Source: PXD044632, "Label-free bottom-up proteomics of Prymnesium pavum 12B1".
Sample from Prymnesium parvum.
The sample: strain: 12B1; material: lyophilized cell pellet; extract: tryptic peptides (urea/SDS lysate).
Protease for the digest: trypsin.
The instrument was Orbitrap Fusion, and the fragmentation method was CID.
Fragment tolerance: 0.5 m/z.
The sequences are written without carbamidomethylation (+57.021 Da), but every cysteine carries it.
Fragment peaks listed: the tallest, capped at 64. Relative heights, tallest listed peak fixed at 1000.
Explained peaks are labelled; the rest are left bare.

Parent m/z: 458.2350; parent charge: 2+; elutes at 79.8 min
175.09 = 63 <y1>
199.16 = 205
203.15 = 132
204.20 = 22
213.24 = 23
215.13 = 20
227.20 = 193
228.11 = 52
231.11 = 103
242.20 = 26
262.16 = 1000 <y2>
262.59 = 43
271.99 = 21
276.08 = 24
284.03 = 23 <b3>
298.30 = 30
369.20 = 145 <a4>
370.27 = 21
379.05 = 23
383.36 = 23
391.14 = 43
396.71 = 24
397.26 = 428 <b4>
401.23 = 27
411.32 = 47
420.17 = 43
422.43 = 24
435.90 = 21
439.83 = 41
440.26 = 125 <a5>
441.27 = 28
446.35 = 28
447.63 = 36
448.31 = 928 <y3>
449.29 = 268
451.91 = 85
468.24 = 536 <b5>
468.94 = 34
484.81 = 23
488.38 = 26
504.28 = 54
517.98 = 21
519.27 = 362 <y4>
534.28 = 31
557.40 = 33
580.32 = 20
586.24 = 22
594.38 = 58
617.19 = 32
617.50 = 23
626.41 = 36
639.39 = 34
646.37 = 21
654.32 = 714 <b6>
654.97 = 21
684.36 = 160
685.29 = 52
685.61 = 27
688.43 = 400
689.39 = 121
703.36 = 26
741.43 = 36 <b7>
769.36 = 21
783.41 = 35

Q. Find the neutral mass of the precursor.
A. By the relation M = (m/z − 1.00728) × 2, M is 914.455 Da.

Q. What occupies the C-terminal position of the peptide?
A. Arginine (R).

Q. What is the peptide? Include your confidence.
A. (-17.03)-QATLAWSR
Match confidence: 85%

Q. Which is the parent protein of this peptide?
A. Uncharacterized protein (AB1Y20_014159, A0AB34IFF9), residues 102 to 109.

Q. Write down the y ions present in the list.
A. y1, y2, y3 and y4.

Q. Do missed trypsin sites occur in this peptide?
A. Missed sites: 0.